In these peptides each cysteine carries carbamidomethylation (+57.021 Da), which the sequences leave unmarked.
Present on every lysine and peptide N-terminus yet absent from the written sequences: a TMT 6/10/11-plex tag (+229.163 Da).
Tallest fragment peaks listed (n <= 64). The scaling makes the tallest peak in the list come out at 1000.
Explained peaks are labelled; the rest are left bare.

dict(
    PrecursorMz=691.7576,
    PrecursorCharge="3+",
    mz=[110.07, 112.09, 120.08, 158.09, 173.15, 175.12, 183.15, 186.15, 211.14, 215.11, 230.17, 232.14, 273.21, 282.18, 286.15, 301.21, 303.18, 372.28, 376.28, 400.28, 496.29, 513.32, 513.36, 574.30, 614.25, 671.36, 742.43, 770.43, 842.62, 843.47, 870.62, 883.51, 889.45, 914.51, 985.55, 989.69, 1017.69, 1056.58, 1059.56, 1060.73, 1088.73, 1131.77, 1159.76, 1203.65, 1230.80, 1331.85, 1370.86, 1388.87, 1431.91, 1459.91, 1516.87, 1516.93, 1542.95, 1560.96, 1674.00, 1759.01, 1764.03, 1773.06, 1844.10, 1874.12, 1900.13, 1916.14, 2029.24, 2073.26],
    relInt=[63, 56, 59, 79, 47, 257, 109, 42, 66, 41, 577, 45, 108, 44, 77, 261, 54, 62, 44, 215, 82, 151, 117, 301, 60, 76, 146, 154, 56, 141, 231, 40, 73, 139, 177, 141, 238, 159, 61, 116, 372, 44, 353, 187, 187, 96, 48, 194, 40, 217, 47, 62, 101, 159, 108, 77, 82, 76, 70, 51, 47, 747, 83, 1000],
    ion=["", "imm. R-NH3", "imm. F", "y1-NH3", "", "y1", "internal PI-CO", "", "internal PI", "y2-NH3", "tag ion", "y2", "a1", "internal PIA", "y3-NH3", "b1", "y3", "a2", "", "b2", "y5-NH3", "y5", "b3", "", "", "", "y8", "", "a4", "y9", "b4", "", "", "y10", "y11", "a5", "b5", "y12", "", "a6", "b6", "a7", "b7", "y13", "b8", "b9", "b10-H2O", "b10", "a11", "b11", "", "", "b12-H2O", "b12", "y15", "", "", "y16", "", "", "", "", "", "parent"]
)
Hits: {"AVLKFAAATGATPIAGR": "99%"}
Modifications: only the fixed ones; Calculated monoisotopic mass: 2072.2512 Da; Cleavages seen: 15 of 16; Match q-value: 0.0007; Measured neutral mass: 2072.251 Da

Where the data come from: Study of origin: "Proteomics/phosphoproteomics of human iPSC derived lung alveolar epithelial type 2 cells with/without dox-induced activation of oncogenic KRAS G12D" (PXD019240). organism=Homo sapiens. The proteins underwent trypsin digestion. Instrument used: Q Exactive HF-X. Where isotope peaks gave a fragment's charge, it was converted to its singly charged m/z.